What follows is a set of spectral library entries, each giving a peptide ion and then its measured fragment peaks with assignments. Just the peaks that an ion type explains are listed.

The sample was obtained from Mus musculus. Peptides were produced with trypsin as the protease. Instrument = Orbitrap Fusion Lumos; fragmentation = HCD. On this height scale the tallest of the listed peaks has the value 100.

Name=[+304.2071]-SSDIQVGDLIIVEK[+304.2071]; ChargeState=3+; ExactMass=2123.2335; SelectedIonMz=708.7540
102.055 10.0 E immonium
272.124 35.0 int VGD
305.216 31.5 tag ion
451.321 83.1 y1
580.365 70.2 y2
594.307 84.1 b3
679.430 71.8 y3
792.515 41.7 y4
835.447 100.0 b5
934.517 19.4 b6
1106.562 74.2 b8
Reliability: 99%

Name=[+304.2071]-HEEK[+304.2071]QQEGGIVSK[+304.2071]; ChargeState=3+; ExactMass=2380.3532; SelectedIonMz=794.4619
305.215 49.7 tag ion
414.278 11.4 a1
442.273 39.3 b1
451.320 62.2 y1
538.353 100.0 y2
571.316 19.2 b2
630.862 13.1 b5++
637.421 62.3 y3
694.893 24.4 b6++
700.359 26.9 b3
759.414 17.8 b7++
787.922 21.9 b8++
807.528 20.5 y5
816.435 34.2 b9++
864.550 52.9 y6
872.974 30.9 b10++
922.512 21.6 b11++
970.552 15.9 y12++
1104.613 19.6 y8-NH3
1121.648 17.5 y8
Reliability: 99%